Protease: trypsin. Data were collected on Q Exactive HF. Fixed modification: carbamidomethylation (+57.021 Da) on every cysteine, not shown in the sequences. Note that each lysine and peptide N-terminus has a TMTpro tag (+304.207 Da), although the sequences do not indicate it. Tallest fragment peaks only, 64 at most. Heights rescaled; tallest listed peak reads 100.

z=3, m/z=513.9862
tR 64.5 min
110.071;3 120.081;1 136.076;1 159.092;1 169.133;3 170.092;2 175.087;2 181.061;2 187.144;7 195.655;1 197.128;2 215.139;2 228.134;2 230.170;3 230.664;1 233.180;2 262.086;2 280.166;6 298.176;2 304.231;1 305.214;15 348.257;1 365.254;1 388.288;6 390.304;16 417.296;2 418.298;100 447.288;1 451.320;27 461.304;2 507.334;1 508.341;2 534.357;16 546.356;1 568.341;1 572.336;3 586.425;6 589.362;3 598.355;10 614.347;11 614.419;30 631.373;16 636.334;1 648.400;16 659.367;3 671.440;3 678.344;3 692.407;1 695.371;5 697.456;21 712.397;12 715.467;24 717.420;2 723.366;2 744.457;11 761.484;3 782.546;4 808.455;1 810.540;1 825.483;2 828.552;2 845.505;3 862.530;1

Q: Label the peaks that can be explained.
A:
169.133,internal PV-CO
187.144,internal TL-CO
197.128,internal PV
215.139,internal TL
228.134,internal LN
262.086,internal NM(+15.99)
280.166,internal PVT-H2O
298.176,internal PVT
305.214,intact tag
390.304,a1
418.298,b1
451.320,y1
534.357,y2-CH4SO
586.425,a3
598.355,y2
614.419,b3
648.400,y3-CH4SO
695.371,y3-NH3
697.456,b4-H2O
712.397,y3
715.467,b4
761.484,y4-CH4SO
808.455,y4-NH3
810.540,b5-H2O
825.483,y4
828.552,b5
862.530,y5-CH4SO

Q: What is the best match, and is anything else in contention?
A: IPVTLNM(+15.99)K, 99%

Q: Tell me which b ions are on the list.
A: b1, b3, b4 and b5.

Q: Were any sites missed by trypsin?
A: Missed cleavages: none.

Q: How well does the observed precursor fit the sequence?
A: Taking 513.9857 as the calculated m/z, the error equals +1.1 ppm.

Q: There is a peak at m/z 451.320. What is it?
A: At m/z 451.320: y1, corresponding to the last residue (K), charge 1+.